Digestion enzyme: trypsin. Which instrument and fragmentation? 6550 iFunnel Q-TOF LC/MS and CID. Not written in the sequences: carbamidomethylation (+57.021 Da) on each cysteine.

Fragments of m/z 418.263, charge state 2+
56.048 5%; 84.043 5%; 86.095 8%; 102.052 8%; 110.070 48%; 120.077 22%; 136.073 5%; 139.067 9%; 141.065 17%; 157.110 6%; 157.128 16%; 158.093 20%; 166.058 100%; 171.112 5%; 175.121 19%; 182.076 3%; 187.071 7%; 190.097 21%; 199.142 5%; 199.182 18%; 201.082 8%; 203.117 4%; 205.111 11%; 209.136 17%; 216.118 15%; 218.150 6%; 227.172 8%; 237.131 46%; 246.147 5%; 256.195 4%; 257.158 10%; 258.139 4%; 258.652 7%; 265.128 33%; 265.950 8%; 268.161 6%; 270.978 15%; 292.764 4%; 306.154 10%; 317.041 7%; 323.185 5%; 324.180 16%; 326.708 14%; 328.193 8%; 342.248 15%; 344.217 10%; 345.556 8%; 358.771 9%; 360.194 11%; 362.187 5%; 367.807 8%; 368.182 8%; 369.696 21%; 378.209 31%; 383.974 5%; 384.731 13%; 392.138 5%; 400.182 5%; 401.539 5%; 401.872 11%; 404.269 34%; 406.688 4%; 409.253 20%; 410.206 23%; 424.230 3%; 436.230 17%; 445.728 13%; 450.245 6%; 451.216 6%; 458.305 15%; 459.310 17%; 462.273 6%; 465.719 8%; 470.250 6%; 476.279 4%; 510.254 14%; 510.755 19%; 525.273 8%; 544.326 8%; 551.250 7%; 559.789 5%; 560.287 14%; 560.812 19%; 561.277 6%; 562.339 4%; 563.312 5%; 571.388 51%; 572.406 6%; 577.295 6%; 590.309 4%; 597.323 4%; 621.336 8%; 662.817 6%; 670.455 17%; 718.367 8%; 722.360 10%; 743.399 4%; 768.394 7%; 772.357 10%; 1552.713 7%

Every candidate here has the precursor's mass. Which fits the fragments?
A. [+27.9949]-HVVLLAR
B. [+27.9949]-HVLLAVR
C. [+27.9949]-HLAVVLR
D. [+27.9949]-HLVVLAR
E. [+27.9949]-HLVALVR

B, peptide [+27.9949]-HVLLAVR. Matched b and y ions by option: 5 for A, 8 for B, 3 for C, 5 for D and 6 for E.

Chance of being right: 85%
Ions assigned: {"Imm-L/I": 86.095, "Imm-H": 110.070, "y1-NH3": 158.093, "b1": 166.058, "y1": 175.121, "a2": 237.131, "b4++": 246.147, "y2-NH3": 257.158, "b2": 265.128, "y3-NH3": 328.193, "b3-H2O": 360.194, "b3": 378.209, "precursor-H2O++": 409.253, "y4": 458.305, "b5-H2O": 544.326, "b5": 562.339, "y5": 571.388, "y6": 670.455}